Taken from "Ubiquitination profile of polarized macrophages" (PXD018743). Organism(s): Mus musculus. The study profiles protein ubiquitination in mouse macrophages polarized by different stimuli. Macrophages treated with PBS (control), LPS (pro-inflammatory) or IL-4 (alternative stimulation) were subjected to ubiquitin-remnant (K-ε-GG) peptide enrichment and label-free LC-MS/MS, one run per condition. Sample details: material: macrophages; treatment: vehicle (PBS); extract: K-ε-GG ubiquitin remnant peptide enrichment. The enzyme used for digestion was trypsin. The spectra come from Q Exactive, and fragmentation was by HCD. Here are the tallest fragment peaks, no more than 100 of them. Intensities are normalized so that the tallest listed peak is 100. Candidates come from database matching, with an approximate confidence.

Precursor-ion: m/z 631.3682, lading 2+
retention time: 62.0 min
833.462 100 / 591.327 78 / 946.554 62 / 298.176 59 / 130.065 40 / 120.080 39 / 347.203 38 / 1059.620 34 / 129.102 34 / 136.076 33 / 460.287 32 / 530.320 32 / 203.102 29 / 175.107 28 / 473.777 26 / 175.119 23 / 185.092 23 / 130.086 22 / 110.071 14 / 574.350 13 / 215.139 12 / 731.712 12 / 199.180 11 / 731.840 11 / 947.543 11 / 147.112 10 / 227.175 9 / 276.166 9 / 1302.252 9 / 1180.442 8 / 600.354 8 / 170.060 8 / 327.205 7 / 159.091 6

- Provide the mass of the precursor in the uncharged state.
  Result 1260.722 Da; calc: (m/z − 1.00728) × 2.

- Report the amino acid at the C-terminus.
  R (arginine).

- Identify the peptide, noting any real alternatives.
  TTLLK[GG]MLATR (0.99)

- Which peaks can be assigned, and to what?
  175.119 → y1
276.166 → y2
347.203 → y3
460.287 → y4
591.327 → y5
833.462 → y6
946.554 → y7
473.777 → y7^2
530.320 → y8^2
203.102 → b2
185.092 → b2-H2O
298.176 → b3-H2O
327.205 → b5-H2O^2
175.107 → a2
199.180 → LL-CO internal
215.139 → TL internal
227.175 → LL internal
600.354 → LLK[GG]M internal